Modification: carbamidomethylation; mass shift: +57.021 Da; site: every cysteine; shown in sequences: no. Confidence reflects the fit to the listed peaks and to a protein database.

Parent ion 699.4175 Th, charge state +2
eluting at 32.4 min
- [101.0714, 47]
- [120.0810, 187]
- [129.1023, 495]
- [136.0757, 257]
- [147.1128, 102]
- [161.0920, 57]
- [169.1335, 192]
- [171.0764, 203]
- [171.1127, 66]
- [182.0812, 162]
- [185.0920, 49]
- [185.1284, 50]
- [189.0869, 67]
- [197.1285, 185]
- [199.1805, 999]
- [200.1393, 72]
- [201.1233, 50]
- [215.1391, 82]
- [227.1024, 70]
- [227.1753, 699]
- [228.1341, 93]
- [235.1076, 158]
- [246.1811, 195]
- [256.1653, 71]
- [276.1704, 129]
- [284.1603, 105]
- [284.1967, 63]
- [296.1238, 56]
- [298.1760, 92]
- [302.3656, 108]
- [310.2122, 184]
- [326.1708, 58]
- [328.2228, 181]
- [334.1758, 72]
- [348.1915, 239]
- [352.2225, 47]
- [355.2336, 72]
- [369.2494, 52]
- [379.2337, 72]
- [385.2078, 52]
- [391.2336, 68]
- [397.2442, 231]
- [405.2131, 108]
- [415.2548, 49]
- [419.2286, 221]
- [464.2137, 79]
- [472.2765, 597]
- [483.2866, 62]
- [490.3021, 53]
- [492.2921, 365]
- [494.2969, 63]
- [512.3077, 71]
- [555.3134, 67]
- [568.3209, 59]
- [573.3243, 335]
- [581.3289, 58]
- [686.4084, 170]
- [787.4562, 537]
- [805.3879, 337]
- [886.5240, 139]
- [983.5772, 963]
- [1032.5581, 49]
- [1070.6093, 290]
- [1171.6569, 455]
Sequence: LLTSPVTITPEVK, 99%
Elemental formula: C64H112N14O20; Calculated mass: 1396.8177 Da; Explained intensity: 73%; Cleavages seen: 10 of 12
Ion assignments:
mz,ion
199.18,a2
983.58,y9
227.18,b2
472.28,y4
787.46,y7
129.10,y1-H2O
1171.66,y11
492.29,y9(2+)
573.32,y5
1070.61,y10
397.24,b4-H2O
171.08,internal TS-H2O
246.18,y2
169.13,internal PV-CO
197.13,internal PV
310.21,b3-H2O
328.22,b3
686.41,y6
886.52,y8
284.16,internal SPV
147.11,y1
298.18,internal PVT
215.14,internal LT
512.31,b5
227.10,internal PE
555.31,y5-H2O
189.09,internal TS
494.30,b5-H2O
483.29,y9-H2O(2+)
326.17,internal PEV
161.09,internal TS-CO
385.21,internal TSPV
201.12,internal VT
415.25,b4
185.09,internal SP

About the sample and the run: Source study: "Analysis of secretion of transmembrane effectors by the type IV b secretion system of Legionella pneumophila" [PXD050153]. Species of origin: Legionella pneumophila. Enzymatic digestion was performed using trypsin. These are HCD spectra acquired on Q Exactive.